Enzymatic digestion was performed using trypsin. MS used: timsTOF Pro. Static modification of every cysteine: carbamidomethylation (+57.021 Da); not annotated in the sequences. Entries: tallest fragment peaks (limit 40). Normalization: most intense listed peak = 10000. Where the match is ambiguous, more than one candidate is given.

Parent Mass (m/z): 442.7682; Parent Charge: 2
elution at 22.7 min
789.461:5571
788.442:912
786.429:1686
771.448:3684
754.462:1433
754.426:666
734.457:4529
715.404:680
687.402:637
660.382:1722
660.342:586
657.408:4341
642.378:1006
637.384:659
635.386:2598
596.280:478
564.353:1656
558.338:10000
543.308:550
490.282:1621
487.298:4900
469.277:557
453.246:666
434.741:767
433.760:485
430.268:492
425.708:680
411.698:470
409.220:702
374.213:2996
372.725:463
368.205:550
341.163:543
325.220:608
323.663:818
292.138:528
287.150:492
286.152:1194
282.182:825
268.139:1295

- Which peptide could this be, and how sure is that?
  LNVALAQR
Chance of being right: 99%

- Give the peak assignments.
  374.213 -> y3 | 487.298 -> y4 | 558.338 -> y5 | 657.408 -> y6 | 771.448 -> y7 | 286.152 -> y2-NH3 | 754.426 -> y7-NH3 | 564.353 -> b6-H2O | 433.760 -> parent-H2O++

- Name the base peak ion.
  m/z 558.338 is identified as y5, representing the last 5 residues (ALAQR), charge 1+.

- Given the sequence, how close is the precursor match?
  Theoretical m/z = 442.7693, thus error = -2.4 ppm.